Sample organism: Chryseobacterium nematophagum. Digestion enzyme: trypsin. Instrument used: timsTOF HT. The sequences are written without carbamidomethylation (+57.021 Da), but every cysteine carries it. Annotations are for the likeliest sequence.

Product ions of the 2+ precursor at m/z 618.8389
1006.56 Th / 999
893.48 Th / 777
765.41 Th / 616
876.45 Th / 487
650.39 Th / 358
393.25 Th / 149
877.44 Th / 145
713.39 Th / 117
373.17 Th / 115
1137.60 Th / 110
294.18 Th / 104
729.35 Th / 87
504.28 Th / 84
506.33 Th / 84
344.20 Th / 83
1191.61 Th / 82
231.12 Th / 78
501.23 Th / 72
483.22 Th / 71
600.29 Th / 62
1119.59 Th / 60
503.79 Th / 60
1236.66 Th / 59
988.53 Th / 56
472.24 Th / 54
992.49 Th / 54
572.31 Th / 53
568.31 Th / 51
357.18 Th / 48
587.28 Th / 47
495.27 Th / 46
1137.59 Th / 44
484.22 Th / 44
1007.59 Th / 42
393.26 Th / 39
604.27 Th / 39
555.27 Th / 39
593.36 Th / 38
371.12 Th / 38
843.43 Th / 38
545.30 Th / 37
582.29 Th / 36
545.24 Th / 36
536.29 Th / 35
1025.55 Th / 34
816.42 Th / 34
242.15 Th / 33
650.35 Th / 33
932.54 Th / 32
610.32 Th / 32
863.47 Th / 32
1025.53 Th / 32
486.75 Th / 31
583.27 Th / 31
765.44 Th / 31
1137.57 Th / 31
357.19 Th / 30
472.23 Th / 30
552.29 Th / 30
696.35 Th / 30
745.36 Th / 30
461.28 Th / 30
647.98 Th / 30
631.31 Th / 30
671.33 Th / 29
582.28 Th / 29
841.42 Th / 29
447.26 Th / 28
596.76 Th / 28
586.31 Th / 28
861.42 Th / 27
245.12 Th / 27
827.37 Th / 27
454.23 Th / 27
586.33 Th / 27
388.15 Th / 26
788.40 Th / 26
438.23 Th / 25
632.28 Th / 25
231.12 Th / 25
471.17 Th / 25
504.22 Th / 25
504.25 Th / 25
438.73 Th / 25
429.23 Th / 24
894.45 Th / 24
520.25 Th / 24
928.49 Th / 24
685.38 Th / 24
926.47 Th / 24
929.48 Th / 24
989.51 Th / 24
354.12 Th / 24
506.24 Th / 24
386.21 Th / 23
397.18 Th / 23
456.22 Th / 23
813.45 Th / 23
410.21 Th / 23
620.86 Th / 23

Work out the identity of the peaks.
y2 +FK (294.18) | y3 +V (393.25) | y4 +I (506.33) | y5 +S (593.36) | y6 +G (650.39) | y7 +D (765.41) | y8 +Q (893.48) | y9 +L (1006.56) | y9^2+ (503.79) | y10 +M (1137.60) | b2 +VM (231.12) | b3 +L (344.20) | b5 +QD (587.28) | y8-NH3 (876.45) | y8-H2O^2+ (438.23) | y8-NH3^2+ (438.73) | y9-NH3^2+ (495.27) | y10-H2O (1119.59) | b9-NH3 (926.47) | precursor-NH3^2+ (610.32) | precursor (1236.66) | int LQ (242.15) | int LQD (357.18) | int DGSI (373.17) | int QDGS (388.15) | int SIVF (447.26)

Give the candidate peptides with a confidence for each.
1. VMLQDGSIVFK	high, 99%

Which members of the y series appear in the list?
y2, y3, y4, y5, y6, y7, y8, y9 and y10.

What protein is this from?
T9SS C-terminal target domain-containing protein (D1632_01350, A0A3M7LEQ2), residues 301 to 311.

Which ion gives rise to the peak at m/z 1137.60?
m/z 1137.60 is due to y10, that is, the last 10 residues (MLQDGSIVFK), charge 1+.